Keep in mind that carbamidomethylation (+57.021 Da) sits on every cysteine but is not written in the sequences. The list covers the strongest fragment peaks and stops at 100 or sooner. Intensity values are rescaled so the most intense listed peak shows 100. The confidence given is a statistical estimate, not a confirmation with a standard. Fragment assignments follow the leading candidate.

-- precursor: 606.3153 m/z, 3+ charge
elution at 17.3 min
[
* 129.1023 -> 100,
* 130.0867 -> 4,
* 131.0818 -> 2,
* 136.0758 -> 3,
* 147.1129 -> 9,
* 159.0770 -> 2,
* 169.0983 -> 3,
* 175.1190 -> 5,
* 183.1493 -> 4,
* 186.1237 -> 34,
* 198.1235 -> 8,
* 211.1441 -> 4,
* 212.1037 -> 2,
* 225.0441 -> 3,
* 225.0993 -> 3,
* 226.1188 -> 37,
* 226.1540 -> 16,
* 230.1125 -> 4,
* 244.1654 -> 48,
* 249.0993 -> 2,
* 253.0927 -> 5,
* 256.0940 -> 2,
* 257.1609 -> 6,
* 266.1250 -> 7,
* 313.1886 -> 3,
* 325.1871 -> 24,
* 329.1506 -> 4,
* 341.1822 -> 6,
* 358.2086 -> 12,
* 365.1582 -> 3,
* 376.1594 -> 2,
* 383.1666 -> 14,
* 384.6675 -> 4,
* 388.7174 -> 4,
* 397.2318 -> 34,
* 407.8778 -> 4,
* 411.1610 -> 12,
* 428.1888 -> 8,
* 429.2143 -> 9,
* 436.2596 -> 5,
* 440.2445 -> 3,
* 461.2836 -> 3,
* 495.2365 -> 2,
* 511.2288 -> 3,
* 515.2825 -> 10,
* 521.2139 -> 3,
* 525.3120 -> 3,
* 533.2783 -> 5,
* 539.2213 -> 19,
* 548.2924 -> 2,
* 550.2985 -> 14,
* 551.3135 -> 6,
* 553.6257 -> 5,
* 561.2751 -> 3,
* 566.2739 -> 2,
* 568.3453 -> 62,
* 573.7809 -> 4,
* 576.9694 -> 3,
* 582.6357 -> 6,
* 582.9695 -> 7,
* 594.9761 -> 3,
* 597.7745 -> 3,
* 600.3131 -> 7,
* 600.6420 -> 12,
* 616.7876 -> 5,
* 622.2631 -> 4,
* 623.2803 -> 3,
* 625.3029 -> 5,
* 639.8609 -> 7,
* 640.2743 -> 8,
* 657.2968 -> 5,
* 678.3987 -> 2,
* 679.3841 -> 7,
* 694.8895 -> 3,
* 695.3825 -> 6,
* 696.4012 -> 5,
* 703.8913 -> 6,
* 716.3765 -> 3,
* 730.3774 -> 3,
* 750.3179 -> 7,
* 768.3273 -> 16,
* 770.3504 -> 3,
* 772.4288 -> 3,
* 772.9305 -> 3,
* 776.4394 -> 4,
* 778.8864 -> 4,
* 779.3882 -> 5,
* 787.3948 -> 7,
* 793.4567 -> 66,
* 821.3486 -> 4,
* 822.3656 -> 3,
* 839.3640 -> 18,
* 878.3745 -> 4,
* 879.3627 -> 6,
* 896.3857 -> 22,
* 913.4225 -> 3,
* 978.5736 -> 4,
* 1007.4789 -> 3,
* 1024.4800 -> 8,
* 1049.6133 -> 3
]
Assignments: [(147.1129, "y1"), (244.1654, "y2"), (358.2086, "y3"), (568.3453, "y5"), (696.4012, "y6"), (793.4567, "y7"), (397.2318, "y7²⁺"), (461.2836, "y8²⁺"), (978.5736, "y9"), (1049.6133, "y10"), (525.3120, "y10²⁺"), (639.8609, "y12²⁺"), (703.8913, "y13²⁺"), (515.2825, "y14³⁺"), (553.6257, "y15³⁺"), (582.6357, "y16³⁺"), (159.0770, "b2"), (411.1610, "b4"), (539.2213, "b5"), (640.2743, "b6"), (768.3273, "b7"), (384.6675, "b7²⁺"), (839.3640, "b8"), (896.3857, "b9"), (1024.4800, "b10"), (561.2751, "b11²⁺"), (625.3029, "b12²⁺"), (787.3948, "b15²⁺"), (129.1023, "y1-H2O"), (130.0867, "y1-NH3"), (226.1540, "y2-H2O"), (341.1822, "y3-NH3"), (551.3135, "y5-NH3"), (679.3841, "y6-NH3"), (388.7174, "y7-NH3²⁺"), (694.8895, "y13-H2O²⁺"), (695.3825, "y13-NH3²⁺"), (256.0940, "b3-H2O"), (521.2139, "b5-H2O"), (622.2631, "b6-H2O"), (750.3179, "b7-H2O"), (821.3486, "b8-H2O"), (878.3745, "b9-H2O"), (879.3627, "b9-NH3"), (616.7876, "b12-NH3²⁺"), (131.0818, "a2"), (383.1666, "a4"), (511.2288, "a5"), (600.3131, "precursor-H2O³⁺"), (600.6420, "precursor-NH3³⁺"), (183.1493, "internal PL-CO"), (186.1237, "internal GK"), (198.1235, "internal PQ-CO"), (211.1441, "internal PL"), (212.1037, "internal NP"), (225.0993, "internal DH-CO"), (226.1188, "internal PQ"), (230.1125, "internal QT"), (253.0927, "internal DH"), (257.1609, "internal AGK"), (266.1250, "internal HQ"), (325.1871, "internal PLN"), (550.2985, "internal PQPLN"), (582.9695, "y16³⁺ isotope")]
Best match: ASDHQTQAGKPQPLNPK
Conf.: firm, 99%
Elemental formula: C77H125N25O26; Calculated monoisotopic mass: 1815.9228 Da; Matched intensity: 86%; Cleavages seen: 15 of 16; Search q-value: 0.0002; From protein: Beta-crystallin B2 (CRYBB2, P02522); Residues: 2-18; Taxon: Bos taurus

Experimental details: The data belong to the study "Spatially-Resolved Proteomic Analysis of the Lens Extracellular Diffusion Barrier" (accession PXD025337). The sample material stems from Bos taurus. Sample details: material: lens cortex (laser capture microdissected). Digested with trypsin. Fragmentation was carried out by HCD, with Q Exactive Plus as the instrument.